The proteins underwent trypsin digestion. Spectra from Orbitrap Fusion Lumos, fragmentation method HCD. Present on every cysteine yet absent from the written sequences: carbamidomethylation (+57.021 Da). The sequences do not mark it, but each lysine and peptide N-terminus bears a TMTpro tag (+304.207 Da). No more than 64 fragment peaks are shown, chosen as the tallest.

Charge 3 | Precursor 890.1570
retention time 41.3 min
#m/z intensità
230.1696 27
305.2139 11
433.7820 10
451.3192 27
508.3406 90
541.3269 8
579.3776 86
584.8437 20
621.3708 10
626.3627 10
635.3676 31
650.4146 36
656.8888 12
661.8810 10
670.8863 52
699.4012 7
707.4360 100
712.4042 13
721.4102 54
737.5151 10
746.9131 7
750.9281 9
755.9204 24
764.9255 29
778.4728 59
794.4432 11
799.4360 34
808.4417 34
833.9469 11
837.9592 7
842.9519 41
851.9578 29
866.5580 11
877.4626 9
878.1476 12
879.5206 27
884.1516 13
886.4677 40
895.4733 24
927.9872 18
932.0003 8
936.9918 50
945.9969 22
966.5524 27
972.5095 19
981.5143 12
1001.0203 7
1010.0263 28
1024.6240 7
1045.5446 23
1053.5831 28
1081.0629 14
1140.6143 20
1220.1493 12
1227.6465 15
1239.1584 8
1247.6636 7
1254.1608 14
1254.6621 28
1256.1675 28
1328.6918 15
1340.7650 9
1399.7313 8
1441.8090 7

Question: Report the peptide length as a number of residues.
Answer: A total of 20 residues.

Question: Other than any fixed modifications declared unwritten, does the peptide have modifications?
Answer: No, there is none to report.

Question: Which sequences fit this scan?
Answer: KEGTGSTATSSSSTAGAAGK, 99%

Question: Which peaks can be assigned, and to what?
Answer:
whole tag 305.21
b_2++ 433.78
y_1 451.32
y_2 508.34
b_5++ 541.33
y_3 579.38
b_6++ 584.84
b_7-H2O++ 626.36
b_7++ 635.37
y_4 650.41
b_8-H2O++ 661.88
b_8++ 670.89
y_5 707.44
b_9-H2O++ 712.40
b_9++ 721.41
b_1 737.52
b_10-H2O++ 755.92
b_10++ 764.93
y_6 778.47
b_11-H2O++ 799.44
b_11++ 808.44
b_12-H2O++ 842.95
b_12++ 851.96
b_2 866.56
y_7 879.52
parent-H2O+++ 884.15
b_13-H2O++ 886.47
b_13++ 895.47
b_14-H2O++ 936.99
b_14++ 946.00
y_8 966.55
b_15-H2O++ 972.51
b_15++ 981.51
b_16-H2O++ 1001.02
b_16++ 1010.03
b_4 1024.62
b_17++ 1045.54
y_9 1053.58
b_18++ 1081.06
y_10 1140.61
y_11 1227.65
y_12 1328.69
b_8 1340.77
y_13 1399.73
b_9 1441.81

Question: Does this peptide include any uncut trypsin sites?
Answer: The sequence shows 1: after K1.

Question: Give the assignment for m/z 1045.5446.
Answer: m/z 1045.5446 is due to b_17++, that is, the first 17 residues (KEGTGSTATSSSSTAGA), charge 2+.

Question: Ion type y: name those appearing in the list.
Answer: y1, y2, y3, y4, y5, y6, y7, y8, y9, y10, y11, y12 and y13.

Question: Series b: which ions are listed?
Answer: b1, b2, b4, b5, b6, b7, b8, b9, b10, b11, b12, b13, b14, b15, b16, b17 and b18.